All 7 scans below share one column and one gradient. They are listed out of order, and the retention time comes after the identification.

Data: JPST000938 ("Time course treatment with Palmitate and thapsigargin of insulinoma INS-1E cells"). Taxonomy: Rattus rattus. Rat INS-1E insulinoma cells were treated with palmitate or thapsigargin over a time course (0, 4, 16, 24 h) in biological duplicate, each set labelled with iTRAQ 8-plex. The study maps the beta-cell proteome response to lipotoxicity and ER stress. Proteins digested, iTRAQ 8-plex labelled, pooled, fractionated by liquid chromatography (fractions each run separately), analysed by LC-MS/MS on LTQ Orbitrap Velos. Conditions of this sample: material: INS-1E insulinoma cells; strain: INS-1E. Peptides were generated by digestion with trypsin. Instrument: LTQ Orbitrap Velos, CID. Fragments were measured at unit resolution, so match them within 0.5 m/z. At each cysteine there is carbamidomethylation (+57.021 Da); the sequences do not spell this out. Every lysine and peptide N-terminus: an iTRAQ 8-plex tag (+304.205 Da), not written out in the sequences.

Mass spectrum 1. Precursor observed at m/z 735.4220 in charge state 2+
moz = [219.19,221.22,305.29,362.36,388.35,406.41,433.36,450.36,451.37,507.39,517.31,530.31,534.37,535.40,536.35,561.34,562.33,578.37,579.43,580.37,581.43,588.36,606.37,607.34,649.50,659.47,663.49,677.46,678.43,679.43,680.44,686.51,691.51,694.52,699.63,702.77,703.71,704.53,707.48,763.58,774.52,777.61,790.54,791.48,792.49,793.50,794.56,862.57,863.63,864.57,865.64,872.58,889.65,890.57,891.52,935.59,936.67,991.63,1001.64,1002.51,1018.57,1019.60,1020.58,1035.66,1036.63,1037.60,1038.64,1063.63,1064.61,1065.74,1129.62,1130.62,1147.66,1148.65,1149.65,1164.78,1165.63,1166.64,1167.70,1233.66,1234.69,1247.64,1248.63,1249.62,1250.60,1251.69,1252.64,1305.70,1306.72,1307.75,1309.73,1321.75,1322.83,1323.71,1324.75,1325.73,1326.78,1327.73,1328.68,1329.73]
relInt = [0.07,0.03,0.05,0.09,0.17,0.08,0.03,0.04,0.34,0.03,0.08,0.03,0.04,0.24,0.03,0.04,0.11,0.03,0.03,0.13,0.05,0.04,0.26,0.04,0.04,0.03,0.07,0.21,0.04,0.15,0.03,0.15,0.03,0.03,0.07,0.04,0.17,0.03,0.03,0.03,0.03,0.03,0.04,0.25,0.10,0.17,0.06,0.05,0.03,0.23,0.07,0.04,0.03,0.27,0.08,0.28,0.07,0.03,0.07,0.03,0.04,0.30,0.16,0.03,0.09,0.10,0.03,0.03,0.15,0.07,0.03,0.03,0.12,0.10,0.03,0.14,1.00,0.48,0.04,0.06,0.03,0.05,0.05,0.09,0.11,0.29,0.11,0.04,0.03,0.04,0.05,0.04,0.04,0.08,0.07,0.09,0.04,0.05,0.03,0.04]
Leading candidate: TEAANVEK
Confidence: very high
Next best: none found
Fragment assignments: 388.35 = y4-H2O++, 406.41 = b1, 433.36 = y1-H2O, 451.37 = y1, 507.39 = a2, 517.31 = b2-H2O, 535.40 = b2, 536.35 = b2 isotope, 562.33 = y2-H2O, 578.37 = a3, 580.37 = y2, 581.43 = y2 isotope, 588.36 = b3-H2O, 606.37 = b3, 607.34 = b3 isotope, 659.47 = b4-H2O, 677.46 = b4, 678.43 = b4 isotope, 679.43 = y3, 680.44 = y3 isotope, 774.52 = b5-NH3, 791.48 = b5, 792.49 = b5 isotope, 793.50 = y4, 794.56 = y4 isotope, 862.57 = a6, 864.57 = y5, 865.64 = y5 isotope, 872.58 = b6-H2O, 890.57 = b6, 891.52 = b6 isotope, 935.59 = y6, 936.67 = y6 isotope, 991.63 = a7, 1001.64 = b7-H2O, 1019.60 = b7, 1020.58 = b7 isotope, 1064.61 = y7, 1065.74 = y7 isotope
Retention time: 16.5 min

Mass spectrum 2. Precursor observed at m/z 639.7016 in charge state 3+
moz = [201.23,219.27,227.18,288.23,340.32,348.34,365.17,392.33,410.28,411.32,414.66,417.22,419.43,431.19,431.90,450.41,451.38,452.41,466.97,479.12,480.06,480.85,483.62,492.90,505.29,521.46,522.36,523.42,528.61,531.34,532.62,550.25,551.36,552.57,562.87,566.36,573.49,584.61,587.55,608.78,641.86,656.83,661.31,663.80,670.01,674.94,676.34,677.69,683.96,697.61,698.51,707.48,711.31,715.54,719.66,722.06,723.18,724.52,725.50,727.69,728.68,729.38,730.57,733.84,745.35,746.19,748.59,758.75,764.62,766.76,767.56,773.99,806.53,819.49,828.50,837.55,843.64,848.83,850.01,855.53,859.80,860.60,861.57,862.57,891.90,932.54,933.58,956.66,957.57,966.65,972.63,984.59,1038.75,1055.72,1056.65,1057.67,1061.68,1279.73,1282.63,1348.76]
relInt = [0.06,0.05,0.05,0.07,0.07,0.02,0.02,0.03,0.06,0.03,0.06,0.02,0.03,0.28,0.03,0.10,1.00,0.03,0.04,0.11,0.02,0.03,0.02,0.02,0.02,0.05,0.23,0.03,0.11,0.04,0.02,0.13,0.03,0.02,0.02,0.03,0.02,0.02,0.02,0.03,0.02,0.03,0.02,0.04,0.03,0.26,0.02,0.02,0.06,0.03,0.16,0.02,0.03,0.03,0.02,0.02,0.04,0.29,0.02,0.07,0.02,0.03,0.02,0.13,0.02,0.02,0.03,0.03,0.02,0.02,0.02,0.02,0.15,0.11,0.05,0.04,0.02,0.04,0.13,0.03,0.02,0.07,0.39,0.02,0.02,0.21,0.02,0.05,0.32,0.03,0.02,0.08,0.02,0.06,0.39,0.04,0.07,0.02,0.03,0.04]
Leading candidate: NFYVEVPELAK
Confidence: very high
Next best: none found
Fragment assignments: 419.43 = b1, 431.19 = y5++, 451.38 = y1, 452.41 = y1 isotope, 479.12 = b5++, 480.85 = y6++, 522.36 = y2, 523.42 = y2 isotope, 528.61 = b6++, 566.36 = b2, 641.86 = b8++, 698.51 = b9++, 729.38 = b3, 733.84 = b10++, 764.62 = y4, 828.50 = b4, 861.57 = y5, 862.57 = y5 isotope, 957.57 = b5, 1056.65 = b6, 1057.67 = b6 isotope, 1282.63 = b8
Retention time: 53.3 min

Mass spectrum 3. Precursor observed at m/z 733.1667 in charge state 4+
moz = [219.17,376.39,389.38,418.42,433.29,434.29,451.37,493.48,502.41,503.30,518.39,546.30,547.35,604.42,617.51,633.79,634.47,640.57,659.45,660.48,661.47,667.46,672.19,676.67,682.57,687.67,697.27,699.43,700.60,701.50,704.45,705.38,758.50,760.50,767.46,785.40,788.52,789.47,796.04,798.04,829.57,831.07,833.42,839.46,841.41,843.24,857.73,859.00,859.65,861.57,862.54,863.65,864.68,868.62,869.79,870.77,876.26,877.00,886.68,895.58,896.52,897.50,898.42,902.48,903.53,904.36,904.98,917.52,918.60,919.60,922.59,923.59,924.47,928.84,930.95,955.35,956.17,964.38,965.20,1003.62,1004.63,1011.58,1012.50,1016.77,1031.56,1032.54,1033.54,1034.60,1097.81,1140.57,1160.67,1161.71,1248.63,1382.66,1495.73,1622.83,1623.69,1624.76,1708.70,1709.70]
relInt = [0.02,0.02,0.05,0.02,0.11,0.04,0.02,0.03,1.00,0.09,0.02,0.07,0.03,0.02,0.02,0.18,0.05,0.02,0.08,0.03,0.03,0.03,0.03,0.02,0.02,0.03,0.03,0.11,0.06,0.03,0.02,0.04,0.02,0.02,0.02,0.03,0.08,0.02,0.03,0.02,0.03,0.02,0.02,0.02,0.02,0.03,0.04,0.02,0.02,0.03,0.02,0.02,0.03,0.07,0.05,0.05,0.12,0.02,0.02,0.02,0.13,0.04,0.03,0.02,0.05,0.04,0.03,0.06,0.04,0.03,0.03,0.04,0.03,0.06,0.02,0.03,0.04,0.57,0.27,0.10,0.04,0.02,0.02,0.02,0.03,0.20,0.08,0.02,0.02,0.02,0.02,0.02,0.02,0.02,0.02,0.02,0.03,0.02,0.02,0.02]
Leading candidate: QILEENYGQKDPEKVAR
Confidence: very high
Next best: none found
Fragment assignments: 389.38 = y4++, 433.29 = b1, 434.29 = b1 isotope, 502.41 = y6++, 518.39 = a2, 546.30 = b2, 547.35 = b2 isotope, 633.79 = y11+++, 659.45 = b3, 660.48 = b3 isotope, 788.52 = b4, 789.47 = b4 isotope, 868.62 = y10++, 917.52 = b5, 918.60 = b5 isotope, 964.38 = b11++, 1003.62 = y6, 1004.63 = y6 isotope, 1031.56 = b6
Retention time: 38.2 min

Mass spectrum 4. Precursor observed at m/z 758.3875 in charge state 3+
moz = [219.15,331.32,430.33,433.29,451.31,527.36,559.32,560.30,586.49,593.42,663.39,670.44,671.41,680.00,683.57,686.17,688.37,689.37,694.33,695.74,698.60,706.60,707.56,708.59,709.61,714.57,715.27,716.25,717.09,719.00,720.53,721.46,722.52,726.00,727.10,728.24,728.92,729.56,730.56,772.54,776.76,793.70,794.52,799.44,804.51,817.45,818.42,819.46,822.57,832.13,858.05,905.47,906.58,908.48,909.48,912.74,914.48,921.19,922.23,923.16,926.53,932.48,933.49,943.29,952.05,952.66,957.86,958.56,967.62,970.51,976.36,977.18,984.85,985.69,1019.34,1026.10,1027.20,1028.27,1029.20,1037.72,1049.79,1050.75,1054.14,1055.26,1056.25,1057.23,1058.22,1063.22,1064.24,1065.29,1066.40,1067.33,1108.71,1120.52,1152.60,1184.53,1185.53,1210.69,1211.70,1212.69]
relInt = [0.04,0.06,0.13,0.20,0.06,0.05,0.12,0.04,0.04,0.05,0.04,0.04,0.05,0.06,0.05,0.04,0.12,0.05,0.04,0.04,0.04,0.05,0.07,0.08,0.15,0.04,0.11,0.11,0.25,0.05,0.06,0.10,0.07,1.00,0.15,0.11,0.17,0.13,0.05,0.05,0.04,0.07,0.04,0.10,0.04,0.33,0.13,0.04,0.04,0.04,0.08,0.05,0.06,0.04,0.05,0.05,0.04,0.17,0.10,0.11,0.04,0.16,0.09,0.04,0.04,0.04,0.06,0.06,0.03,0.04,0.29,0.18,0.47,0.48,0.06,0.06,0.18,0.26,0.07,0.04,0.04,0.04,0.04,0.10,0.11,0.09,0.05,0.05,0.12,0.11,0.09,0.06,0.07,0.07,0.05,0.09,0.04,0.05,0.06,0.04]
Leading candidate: QCQTSKDEEEALAR
Confidence: very high
Next best: none found
Fragment assignments: 430.33 = y4, 433.29 = b1, 559.32 = y5, 560.30 = y5 isotope, 593.42 = b2, 688.37 = y6, 689.37 = y6 isotope, 721.46 = b3, 726.00 = y10++, 728.92 = b7++, 799.44 = y7-H2O, 817.45 = y7, 818.42 = y7 isotope, 822.57 = b4, 858.05 = b9++, 909.48 = b5, 921.19 = y13++, 932.48 = y8, 933.49 = y8 isotope
Retention time: 21.7 min

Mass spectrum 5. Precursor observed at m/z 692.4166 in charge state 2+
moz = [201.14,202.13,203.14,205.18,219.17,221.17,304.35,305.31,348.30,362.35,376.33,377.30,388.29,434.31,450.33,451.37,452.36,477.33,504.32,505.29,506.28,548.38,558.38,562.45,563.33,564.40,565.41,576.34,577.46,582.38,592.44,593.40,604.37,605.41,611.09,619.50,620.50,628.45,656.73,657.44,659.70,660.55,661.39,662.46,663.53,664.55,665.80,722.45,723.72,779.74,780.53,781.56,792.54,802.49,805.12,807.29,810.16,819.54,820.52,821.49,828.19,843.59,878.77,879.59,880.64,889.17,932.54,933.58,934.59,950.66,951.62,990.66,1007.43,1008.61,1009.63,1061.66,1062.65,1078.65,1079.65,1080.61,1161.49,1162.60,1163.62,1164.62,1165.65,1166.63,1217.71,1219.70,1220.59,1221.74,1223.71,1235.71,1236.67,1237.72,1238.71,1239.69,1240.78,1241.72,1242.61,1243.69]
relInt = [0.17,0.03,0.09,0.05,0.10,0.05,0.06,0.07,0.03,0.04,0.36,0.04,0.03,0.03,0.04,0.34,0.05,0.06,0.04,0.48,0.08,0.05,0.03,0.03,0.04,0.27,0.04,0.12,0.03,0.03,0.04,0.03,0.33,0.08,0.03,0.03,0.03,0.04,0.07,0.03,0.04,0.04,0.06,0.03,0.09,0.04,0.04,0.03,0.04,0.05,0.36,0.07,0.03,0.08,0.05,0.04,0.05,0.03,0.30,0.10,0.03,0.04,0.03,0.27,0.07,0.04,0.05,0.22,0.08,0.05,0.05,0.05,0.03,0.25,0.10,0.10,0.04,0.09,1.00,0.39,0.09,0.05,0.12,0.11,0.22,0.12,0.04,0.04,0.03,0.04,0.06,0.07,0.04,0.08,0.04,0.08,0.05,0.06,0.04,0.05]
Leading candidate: AEVSELK
Confidence: high
Next best: none found
Fragment assignments: 348.30 = a1, 376.33 = b1, 377.30 = b1 isotope, 434.31 = y1-NH3, 451.37 = y1, 452.36 = y1 isotope, 477.33 = a2, 505.29 = b2, 506.28 = b2 isotope, 564.40 = y2, 565.41 = y2 isotope, 576.34 = a3, 604.37 = b3, 605.41 = b3 isotope, 780.53 = y4, 781.56 = y4 isotope, 802.49 = b5-H2O, 820.52 = b5, 821.49 = b5 isotope, 879.59 = y5, 880.64 = y5 isotope, 933.58 = b6, 934.59 = b6 isotope, 990.66 = y6-H2O, 1008.61 = y6, 1009.63 = y6 isotope
Retention time: 33.7 min

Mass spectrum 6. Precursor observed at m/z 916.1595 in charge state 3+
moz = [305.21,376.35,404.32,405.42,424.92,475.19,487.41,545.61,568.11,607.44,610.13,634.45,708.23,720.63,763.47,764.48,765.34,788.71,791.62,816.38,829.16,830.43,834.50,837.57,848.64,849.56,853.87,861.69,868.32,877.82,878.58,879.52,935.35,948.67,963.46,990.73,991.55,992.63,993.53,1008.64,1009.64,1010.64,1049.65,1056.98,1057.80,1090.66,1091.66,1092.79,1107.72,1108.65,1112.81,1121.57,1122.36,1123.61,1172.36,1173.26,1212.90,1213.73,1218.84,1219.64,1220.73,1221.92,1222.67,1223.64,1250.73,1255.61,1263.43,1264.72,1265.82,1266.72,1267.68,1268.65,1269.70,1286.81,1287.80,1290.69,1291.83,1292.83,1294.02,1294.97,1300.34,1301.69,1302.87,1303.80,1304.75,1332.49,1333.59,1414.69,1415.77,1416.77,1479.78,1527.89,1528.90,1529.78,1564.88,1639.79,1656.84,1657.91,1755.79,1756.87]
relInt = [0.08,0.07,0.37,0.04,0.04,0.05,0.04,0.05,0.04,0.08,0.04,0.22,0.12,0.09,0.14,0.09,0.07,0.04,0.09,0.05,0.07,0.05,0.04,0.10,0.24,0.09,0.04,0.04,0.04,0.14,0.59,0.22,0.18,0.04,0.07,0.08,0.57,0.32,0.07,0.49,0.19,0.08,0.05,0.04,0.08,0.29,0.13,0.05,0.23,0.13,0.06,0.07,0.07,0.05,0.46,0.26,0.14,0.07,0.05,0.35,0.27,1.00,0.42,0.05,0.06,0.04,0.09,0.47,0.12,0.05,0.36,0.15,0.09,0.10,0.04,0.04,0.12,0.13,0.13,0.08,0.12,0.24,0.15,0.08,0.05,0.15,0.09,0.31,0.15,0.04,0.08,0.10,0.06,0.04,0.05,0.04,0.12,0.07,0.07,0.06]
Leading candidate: VTEEDIVELFCVCGALKR
Confidence: very high
Next best: none found
Fragment assignments: 376.35 = a1, 404.32 = b1, 405.42 = b1 isotope, 424.92 = y5++, 487.41 = b2-H2O, 607.44 = y2, 634.45 = b3, 708.23 = y9++, 720.63 = y3, 763.47 = b4, 791.62 = y4, 829.16 = y11++, 848.64 = y5, 849.56 = y5 isotope, 878.58 = y12++, 935.35 = y13++, 991.55 = b6, 1008.64 = y6, 1009.64 = y6 isotope, 1090.66 = b7, 1091.66 = b7 isotope, 1107.72 = y7, 1108.65 = y7 isotope, 1121.57 = y16++, 1172.36 = y17++, 1219.64 = b8, 1220.73 = b8 isotope, 1250.73 = y8-NH3, 1267.68 = y8, 1268.65 = y8 isotope, 1286.81 = b17++, 1414.69 = y9, 1415.77 = y9 isotope, 1479.78 = b10, 1527.89 = y10, 1528.90 = y10 isotope, 1639.79 = b11, 1656.84 = y11, 1657.91 = y11 isotope
Retention time: 61.4 min

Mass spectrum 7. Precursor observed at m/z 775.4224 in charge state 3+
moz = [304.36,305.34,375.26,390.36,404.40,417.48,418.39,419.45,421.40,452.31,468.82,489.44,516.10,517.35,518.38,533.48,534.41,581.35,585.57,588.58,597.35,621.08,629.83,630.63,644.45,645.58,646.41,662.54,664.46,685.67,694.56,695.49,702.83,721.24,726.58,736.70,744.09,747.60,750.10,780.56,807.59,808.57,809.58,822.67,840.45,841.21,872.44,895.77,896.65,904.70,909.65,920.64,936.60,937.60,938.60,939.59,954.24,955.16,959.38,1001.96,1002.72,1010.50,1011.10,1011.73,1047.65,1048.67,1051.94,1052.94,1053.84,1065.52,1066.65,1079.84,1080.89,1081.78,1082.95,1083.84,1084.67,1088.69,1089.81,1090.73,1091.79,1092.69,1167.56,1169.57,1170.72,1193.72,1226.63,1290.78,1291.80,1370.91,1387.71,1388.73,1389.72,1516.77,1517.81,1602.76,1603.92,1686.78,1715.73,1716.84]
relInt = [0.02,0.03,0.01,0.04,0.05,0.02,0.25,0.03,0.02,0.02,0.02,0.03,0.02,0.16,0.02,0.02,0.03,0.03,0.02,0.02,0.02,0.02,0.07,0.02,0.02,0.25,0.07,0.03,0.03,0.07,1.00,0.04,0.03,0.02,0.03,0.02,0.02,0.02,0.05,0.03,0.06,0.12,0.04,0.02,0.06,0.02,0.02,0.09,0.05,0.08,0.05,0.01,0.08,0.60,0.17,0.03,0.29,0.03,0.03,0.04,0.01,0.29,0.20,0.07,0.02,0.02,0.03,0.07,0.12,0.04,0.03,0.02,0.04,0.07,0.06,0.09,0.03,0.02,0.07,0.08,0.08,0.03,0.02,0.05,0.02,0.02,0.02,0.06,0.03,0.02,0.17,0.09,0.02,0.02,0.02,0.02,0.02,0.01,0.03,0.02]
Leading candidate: LVQYEPPQEEKRAE
Confidence: very high
Next best: none found
Fragment assignments: 390.36 = a1, 404.40 = y4++, 418.39 = b1, 419.45 = b1 isotope, 489.44 = a2, 517.35 = b2, 518.38 = b2 isotope, 645.58 = b3, 646.41 = b3 isotope, 694.56 = y9++, 807.59 = y4, 808.57 = b4, 809.58 = b4 isotope, 840.45 = y11++, 895.77 = y12-H2O++, 904.70 = y12++, 936.60 = y5, 937.60 = b5, 938.60 = b5 isotope, 954.24 = y13++, 1053.84 = b12++, 1065.52 = y6, 1066.65 = y6 isotope, 1193.72 = y7, 1290.78 = y8, 1291.80 = y8 isotope, 1387.71 = y9, 1517.81 = b10
Retention time: 37.9 min